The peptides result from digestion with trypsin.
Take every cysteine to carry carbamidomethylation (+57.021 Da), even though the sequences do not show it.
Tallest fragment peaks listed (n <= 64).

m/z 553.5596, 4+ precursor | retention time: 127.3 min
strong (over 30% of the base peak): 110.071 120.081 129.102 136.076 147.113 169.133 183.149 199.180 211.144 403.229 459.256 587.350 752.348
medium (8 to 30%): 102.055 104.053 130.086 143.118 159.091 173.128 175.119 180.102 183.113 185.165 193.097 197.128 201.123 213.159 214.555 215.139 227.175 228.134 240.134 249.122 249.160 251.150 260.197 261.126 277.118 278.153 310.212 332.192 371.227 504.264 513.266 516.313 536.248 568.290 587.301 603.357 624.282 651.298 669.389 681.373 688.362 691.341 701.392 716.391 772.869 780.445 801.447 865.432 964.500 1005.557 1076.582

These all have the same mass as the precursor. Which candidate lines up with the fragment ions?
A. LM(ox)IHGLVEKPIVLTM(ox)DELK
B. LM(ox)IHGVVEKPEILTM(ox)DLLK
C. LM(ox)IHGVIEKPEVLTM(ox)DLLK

It is A, LM(ox)IHGLVEKPIVLTM(ox)DELK. Matched b and y ions: 12 for A, 4 for B and 6 for C.

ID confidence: 99%
Interpreted peaks:
  102.055 immonium E
  104.053 immonium M
  110.071 immonium H
  129.102 y1-H2O
  130.086 y1-NH3
  147.113 y1
  197.128 b2-CH4SO
  260.197 y2
  261.126 b2
  310.212 b3-CH4SO
  371.227 y3-H2O
  504.264 y4
  568.290 b5
  587.301 y5-CH4SO
  651.298 y5
  681.373 b6
  716.391 y12++
  752.348 y6
  780.445 b7
  865.432 y7
  964.500 y8